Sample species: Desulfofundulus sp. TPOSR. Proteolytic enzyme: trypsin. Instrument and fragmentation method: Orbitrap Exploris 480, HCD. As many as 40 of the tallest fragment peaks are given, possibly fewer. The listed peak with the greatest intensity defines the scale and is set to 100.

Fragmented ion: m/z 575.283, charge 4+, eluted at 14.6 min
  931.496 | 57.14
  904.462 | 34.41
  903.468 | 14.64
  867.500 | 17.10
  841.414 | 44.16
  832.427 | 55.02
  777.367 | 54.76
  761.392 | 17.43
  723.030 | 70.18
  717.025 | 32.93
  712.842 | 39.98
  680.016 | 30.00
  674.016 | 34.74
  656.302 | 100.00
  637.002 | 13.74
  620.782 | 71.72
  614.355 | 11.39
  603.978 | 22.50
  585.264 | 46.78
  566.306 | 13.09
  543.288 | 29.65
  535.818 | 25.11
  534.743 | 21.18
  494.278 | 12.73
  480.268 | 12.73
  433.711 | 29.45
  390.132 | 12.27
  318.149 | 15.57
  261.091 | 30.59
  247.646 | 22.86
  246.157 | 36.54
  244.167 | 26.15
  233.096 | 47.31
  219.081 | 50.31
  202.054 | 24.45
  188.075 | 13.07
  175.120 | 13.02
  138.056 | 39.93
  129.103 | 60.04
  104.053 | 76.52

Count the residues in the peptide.
19 residues long.

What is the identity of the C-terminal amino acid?
R, arginine.

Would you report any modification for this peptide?
Nope.

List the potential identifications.
MEEVKKEIAATSDEQDYRR (very high)

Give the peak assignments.
immonium M: 104.053
y1: 175.120
a2: 233.096
y3++: 247.646
b2: 261.091
b3: 390.132
y6++: 433.711
y8++: 534.743
y9++: 585.264
y15+++: 603.978
y10++: 620.782
y16+++: 637.002
y11++: 656.302
y17+++: 680.016
y12++: 712.842
y18+++: 723.030
y13++: 777.367
y14++: 841.414
Likely also present: AM[Oxidation]VAM[Oxidation]ELGAPK (2+), giving b2 219.081, y2 244.167, b3 318.149, y6 614.355, y7 761.392, y8 832.427, y9 931.496